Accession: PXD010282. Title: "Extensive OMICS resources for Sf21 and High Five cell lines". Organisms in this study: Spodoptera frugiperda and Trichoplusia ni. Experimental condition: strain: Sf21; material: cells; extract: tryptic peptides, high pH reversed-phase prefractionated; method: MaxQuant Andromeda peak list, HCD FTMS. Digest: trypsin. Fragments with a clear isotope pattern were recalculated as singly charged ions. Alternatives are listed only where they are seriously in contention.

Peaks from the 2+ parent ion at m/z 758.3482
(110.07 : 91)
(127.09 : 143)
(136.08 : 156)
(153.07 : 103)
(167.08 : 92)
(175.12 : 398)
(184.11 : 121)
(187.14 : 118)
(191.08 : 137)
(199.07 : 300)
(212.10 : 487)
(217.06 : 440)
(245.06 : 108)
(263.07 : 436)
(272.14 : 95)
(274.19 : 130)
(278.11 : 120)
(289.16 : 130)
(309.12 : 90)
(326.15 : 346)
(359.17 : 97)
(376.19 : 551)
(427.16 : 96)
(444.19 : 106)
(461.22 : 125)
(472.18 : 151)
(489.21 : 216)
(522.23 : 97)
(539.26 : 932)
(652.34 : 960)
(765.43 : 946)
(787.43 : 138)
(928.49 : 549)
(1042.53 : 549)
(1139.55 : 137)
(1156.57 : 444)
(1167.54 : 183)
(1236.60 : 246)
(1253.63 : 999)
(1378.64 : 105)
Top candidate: M[+15.9949]DPNNYLLYSNR
Match confidence: 0.99
Modifications: oxidation on M1; Matched intensity: 81%; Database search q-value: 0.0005; Order taken from the database: M1-D2
Fragment ions: 175.12 y1; 289.16 y2; 376.19 y3; 539.26 y4; 652.34 y5; 765.43 y6; 928.49 y7; 1042.53 y8; 1156.57 y9; 1253.63 y10; 263.07 b2; 272.14 y2-NH3; 359.17 y3-NH3; 522.23 y4-NH3; 1139.55 y9-NH3; 1236.60 y10-NH3; 199.07 b2-CH4SO; 245.06 b2-H2O; 184.11 int. PN-CO; 212.10 int. PN; 278.11 int. NY; 326.15 int. PNN; 489.21 int. PNNY; 136.08 immonium Y